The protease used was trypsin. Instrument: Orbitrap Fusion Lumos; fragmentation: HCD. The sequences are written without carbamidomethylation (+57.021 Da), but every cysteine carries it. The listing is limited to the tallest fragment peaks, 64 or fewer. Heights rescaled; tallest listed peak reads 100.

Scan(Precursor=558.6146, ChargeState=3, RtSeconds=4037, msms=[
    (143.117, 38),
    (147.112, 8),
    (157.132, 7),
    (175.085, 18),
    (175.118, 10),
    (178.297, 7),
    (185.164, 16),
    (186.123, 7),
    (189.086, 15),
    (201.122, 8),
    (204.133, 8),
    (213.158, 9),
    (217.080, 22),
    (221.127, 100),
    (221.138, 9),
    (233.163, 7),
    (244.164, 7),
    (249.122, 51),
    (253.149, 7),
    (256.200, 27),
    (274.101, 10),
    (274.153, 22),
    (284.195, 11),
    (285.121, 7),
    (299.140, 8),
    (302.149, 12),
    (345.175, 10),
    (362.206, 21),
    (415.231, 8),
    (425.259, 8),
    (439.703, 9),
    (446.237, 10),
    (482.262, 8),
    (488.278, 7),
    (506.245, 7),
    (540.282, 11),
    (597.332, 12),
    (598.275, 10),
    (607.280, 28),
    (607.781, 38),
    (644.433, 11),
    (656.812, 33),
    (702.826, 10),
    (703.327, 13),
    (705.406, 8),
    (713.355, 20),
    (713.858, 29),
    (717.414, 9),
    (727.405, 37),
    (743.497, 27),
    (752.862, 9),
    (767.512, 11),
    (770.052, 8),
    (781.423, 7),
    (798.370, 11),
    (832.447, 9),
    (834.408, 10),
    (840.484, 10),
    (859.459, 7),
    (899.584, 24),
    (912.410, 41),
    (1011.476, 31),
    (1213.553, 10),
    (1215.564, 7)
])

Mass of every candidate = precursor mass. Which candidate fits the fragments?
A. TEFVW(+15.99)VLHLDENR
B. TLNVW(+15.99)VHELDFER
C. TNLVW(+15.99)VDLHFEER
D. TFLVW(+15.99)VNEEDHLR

D
Counting the matched b and y ions gives 1 for A, 1 for B, 1 for C and 13 for D.

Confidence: 90%
Marked peaks:
175.118  y1+
425.259  y3+
540.282  y4+
798.370  y6+
912.410  y7+
1011.476  y8+
506.245  y8++
1213.553  y9+
607.280  y9++
656.812  y10++
713.355  y11++
249.122  b2+
362.206  b3+
598.275  y9-H2O++
221.127  a2+
415.231  int LVW(+15.99)
607.781  y9++ isotope
713.858  y11++ isotope